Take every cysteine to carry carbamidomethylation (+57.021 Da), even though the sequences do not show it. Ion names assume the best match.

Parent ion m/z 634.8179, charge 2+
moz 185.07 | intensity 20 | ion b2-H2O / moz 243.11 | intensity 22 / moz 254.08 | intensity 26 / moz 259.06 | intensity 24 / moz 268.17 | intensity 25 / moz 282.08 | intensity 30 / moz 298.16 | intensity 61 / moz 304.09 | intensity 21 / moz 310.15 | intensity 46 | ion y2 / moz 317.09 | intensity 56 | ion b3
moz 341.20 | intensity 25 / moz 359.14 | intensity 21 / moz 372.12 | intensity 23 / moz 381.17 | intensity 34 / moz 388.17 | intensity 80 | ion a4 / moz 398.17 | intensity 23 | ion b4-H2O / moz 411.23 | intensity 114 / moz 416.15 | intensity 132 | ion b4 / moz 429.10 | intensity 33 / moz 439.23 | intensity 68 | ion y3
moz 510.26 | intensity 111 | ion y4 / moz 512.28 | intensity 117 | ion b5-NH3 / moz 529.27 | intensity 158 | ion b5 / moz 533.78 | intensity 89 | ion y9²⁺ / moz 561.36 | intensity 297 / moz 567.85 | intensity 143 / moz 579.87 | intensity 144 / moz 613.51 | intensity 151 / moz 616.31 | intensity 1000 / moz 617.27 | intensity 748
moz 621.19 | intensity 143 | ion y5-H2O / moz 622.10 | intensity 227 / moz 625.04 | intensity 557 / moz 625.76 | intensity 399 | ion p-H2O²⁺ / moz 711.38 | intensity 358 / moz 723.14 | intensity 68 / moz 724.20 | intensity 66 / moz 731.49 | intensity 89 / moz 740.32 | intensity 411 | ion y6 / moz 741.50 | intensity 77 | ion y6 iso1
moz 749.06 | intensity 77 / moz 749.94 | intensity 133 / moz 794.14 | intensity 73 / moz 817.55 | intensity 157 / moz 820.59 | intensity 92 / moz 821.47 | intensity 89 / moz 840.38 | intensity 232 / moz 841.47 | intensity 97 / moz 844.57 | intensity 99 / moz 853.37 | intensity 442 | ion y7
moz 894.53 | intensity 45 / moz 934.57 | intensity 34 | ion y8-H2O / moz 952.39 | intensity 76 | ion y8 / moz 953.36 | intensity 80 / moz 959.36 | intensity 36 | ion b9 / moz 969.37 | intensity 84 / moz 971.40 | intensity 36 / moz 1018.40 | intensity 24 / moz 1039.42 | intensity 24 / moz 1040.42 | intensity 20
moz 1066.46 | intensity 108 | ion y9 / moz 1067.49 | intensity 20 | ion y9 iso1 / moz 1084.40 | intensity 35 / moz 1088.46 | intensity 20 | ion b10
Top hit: AMNVLTEAEER(+6), near certain
Modifications: a heavy SILAC label on R11; Elemental formula: C45[13C]6H87N15O20S; Calculated monoisotopic mass: 1267.6174 Da; Precursor error: +3.0 ppm; Intensity explained: 32%; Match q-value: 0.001; Organism: Homo sapiens

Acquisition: Origin (species): Homo sapiens. SILAC-labelled 293T cells transfected with tagged constructs; streptavidin affinity purification; pooled samples on SDS-PAGE, in-gel trypsin digestion; nanoLC C18 reversed phase, Orbitrap Velos Pro, data-dependent Top20 CID. Sample details: strain: 293T; material: cell lysate; extract: streptavidin affinity purification. Digested with trypsin. What were the spectra measured on? LTQ Orbitrap Velos. Fragment masses are of low resolution, good to about 0.5 m/z.